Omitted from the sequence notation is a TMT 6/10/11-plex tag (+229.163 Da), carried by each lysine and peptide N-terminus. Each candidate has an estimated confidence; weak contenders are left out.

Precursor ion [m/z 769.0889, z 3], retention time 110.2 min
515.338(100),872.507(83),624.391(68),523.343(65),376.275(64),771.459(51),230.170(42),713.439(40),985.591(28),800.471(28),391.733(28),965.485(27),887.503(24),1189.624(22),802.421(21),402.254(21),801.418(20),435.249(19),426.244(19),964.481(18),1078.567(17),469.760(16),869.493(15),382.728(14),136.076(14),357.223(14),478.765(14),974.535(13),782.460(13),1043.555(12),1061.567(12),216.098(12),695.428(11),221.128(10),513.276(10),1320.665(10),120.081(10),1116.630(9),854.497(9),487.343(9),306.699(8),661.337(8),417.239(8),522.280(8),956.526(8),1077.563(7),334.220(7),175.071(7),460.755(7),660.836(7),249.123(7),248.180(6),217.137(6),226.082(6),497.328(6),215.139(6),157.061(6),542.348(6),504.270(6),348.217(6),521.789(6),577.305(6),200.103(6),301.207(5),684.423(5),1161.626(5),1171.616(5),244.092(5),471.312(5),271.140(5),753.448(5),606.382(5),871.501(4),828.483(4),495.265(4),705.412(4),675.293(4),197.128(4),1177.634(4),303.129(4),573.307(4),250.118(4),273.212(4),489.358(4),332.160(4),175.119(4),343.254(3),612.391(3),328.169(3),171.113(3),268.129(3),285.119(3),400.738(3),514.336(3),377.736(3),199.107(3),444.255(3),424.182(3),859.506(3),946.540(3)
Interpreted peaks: 376.275 (y1); 523.343 (y2); 624.391 (y3); 771.459 (y4); 872.507 (y5); 985.591 (y6); 1116.630 (y7); 301.207 (b1); 402.254 (b2); 515.338 (b3); 612.391 (b4); 713.439 (b5); 800.471 (b6); 887.503 (b7); 974.535 (b8); 1061.567 (b9); 1189.624 (b10); 1320.665 (b11); 606.382 (y3-H2O); 753.448 (y4-H2O); 854.497 (y5-H2O); 497.328 (b3-H2O); 695.428 (b5-H2O); 782.460 (b6-H2O); 869.493 (b7-H2O); 956.526 (b8-H2O); 1043.555 (b9-H2O); 1171.616 (b10-H2O); 273.212 (a1); 487.343 (a3); 859.506 (a7); 946.540 (a8); 1161.626 (a10); 157.061 (int. SS-H2O); 171.113 (int. PT-CO); 175.071 (int. SS); 197.128 (int. TL-H2O); 199.107 (int. PT); 215.139 (int. TL); 216.098 (int. SQ); 221.128 (int. TF-CO); 249.123 (int. TF); 285.119 (int. SSQ-H2O); 303.129 (int. SSQ); 120.081 (Imm-F); 230.170 (whole tag)
Sequences that fit:
  ATLPTSSSSQMITFTFK [near certain]
Cleavages seen: 16 of 16
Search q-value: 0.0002
From protein: AT28824p (Pgm2a, Q86NU8)
Residues: 564-580
Organism: Drosophila melanogaster
Order taken from the database: none

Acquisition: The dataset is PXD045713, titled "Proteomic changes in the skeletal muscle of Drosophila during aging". This sample is of Drosophila melanogaster origin. Sample details: run type: fraction series; strain: w1118; material: thorax (skeletal muscle), male; mixed conditions: age 1 week and 8 weeks; fraction: 10. Proteolysis: trypsin. Fragmentation: HCD; instrument: Orbitrap Fusion.